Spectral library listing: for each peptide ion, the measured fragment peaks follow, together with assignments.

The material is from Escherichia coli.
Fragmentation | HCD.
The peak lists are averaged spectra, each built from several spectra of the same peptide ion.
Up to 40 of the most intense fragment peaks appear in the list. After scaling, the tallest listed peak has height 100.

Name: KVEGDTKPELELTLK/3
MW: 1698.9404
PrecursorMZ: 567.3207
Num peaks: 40
129.10 100 y1-H2O+
130.09 11 y1-NH3+
147.11 19 y1+
183.15 8
199.11 5 b4-NH3++
201.12 3
212.14 2 internal TK-H2O
227.10 9 internal PE
228.17 4 b2+
230.15 7 internal TK
260.20 6 y2+
304.42 6
340.18 5 b3-NH3+
361.24 4 y3+
403.14 4 internal EGDT
469.23 4 internal PELE
471.78 23 y8++
513.23 3
526.33 7
529.26 10 b5+
551.30 6
561.64 5 prec-NH3+++
586.35 4 y10++
603.37 4 y5+
612.30 3 b6-H2O+
630.31 5 b6+
650.36 5
665.35 3
672.37 7 y12++
711.87 3 b13-H2O++
716.45 9 y6+
727.89 5 y13-H2O++
736.89 17 y13++
758.41 7 b7+
763.44 5
786.43 10 y14++
845.49 6
891.50 8
942.55 42 y8+
1004.59 3
Reliability: 0.99

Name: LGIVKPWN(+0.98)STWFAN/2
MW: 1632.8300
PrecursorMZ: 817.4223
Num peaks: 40
120.08 91 imm F
129.10 39
130.07 25
133.06 53 y1+
159.09 89 imm W
171.11 15 b2+
187.07 25 y2-NH3+
191.12 15 internal FA-CO
201.12 11
204.10 40 y2+
219.11 25 internal FA
228.17 20 internal VK
284.20 49 b3+
288.13 11 internal TW
305.18 18
330.18 43
348.19 19
351.17 17 y3+
355.27 18 a4+
362.21 18
383.27 19 b4+
420.21 21
457.25 21
461.28 16
475.29 11
533.29 17
546.33 11
645.31 14
645.40 13
833.44 26
890.46 100
901.42 13
948.40 25
989.53 45
1060.56 55
1079.59 17 b10-H2O+
1097.60 29 b10+
1123.48 12 y9+
1173.65 25
1283.68 24 b11+
Reliability: 0.99

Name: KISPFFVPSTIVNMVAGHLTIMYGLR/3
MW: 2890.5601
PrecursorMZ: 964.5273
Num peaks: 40
242.19 9 b2+
314.15 10 internal SPF-H2O
329.22 25 b3+
332.16 17 internal SPF
392.20 36 internal PFF
399.23 10 internal PSTI
451.24 10
463.28 10
479.23 25 internal SPFF
507.21 10
550.31 10
552.31 13 y9++
612.34 12 internal PSTIVN
616.34 9 y11++
639.33 17 y5+
720.41 12 b6+
752.42 12 y6+
781.43 9 b14++
791.49 10 a7+
819.48 46 b7+
853.47 46 y7+
966.55 38 y8+
1028.55 13 y19-NH3++
1037.06 100 y19++
1086.60 28 y20++
1103.61 24 y9+
1104.62 26 b10+
1160.18 9
1160.63 74 y10+
1217.71 18 b11+
1231.67 87 y11+
1282.19 17 y23++
1316.77 9 b12+
1325.71 9 y24++
1330.74 37 y12+
1461.78 16 y13+
1575.83 32 y14+
1674.90 18 y15+
1788.99 10 b17+
2073.11 33 y19+
Reliability: 0.99